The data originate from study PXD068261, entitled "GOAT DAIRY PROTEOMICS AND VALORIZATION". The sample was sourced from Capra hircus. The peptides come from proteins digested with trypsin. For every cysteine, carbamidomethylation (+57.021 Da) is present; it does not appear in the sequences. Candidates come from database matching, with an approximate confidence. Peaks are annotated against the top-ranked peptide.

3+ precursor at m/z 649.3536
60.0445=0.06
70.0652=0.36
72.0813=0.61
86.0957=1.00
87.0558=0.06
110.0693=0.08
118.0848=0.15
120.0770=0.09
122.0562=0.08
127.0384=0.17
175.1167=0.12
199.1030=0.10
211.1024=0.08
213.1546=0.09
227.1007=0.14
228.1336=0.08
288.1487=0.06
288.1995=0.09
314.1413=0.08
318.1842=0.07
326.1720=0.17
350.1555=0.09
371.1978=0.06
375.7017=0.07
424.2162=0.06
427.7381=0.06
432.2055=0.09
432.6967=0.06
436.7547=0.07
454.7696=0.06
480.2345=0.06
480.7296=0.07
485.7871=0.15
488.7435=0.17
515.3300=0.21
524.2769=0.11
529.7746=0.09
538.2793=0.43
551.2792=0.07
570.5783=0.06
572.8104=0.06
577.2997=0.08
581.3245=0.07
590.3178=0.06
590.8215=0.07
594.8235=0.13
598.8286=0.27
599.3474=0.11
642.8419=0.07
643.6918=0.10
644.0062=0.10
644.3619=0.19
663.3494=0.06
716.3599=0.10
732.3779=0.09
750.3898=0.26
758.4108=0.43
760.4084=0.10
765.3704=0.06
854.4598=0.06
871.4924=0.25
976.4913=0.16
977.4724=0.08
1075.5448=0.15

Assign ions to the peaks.
imm. S 60.04
imm. P 70.07
imm. V 72.08
imm. L/I 86.10
imm. N 87.06
imm. H 110.07
y1 175.12
b2-17 211.10
internal-PE 227.10
b2 228.13
y2 288.20
y6-17^2+ 371.20
b7^2+ 375.70
b8^2+ 424.22
y7-17^2+ 427.74
b9-17^2+ 480.23
y8^2+ 485.79
b9^2+ 488.74
y4 515.33
b10-17^2+ 529.77
b10^2+ 538.28
y10-17^2+ 590.32
y10-17^2+ 13C 590.82
b11^2+ 594.82
y10^2+ 598.83
b12-18^2+ 642.84
y5 644.36
b6 663.35
b13^2+ 716.36
b7-18 732.38
b7 750.39
y6 758.41
y7-17 854.46
y7 871.49
b9 976.49
b10 1075.54

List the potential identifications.
INHQGLSPEVLNENLLR (0.99)

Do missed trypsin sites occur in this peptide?
No, none.

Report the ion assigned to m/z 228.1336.
The m/z 228.1336 peak is b2, meaning the first 2 residues (IN), charge 1+.